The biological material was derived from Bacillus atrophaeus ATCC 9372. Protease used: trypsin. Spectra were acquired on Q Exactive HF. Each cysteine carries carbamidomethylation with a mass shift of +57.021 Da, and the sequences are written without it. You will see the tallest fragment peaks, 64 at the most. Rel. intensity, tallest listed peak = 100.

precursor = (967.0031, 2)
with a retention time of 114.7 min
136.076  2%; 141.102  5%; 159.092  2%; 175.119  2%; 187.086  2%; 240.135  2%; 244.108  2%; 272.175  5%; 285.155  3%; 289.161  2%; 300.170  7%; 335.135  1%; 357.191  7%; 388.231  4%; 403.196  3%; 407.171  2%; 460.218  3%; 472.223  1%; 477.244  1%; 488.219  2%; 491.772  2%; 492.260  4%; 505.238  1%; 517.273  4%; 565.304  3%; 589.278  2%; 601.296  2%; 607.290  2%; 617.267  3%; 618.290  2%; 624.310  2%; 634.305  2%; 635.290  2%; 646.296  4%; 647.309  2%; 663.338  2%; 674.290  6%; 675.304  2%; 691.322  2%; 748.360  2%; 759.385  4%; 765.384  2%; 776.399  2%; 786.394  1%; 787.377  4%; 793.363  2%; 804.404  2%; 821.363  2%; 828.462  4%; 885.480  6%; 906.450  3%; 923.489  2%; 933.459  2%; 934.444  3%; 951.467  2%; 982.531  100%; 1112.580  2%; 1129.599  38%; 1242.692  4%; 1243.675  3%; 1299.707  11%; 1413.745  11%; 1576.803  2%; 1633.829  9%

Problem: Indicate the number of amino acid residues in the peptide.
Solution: A total of 17 residues.

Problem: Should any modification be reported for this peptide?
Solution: No, nothing to report.

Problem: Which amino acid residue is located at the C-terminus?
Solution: R = arginine.

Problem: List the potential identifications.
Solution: LWGYNGLFPGPTIEVNR
Confidence in the match: 99%
Could also be: none found

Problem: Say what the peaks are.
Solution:
y1 +R 175.119
y2 +N 289.161
y3 +V 388.231
y4 +E 517.273
y7 +PTI 828.462
y8 +G 885.480
y9 +P 982.531
y9(2+) 491.772
y10 +F 1129.599
y10(2+) 565.304
y11 +L 1242.692
y12 +G 1299.707
y13 +N 1413.745
y14 +Y 1576.803
y15 +G 1633.829
b2 +LW 300.170
b3 +G 357.191
b5 +YN 634.305
b6 +G 691.322
b7 +L 804.404
b8 +F 951.467
y10-NH3 1112.580
b5-NH3 617.267
b6-NH3 674.290
b7-H2O 786.394
b7-NH3 787.377
b8-H2O 933.459
b8-NH3 934.444
a2 272.175
int(WG) 244.108
int(NGL) 285.155
int(GYN) 335.135
int(WGY) 407.171
immonium Y 136.076
immonium W 159.092

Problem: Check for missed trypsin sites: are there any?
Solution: No, none.

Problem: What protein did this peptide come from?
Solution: Spore copper-dependent laccase (Outer coat) (BATR1942_00660, A0ABN3Z8T9), residues 48 to 64.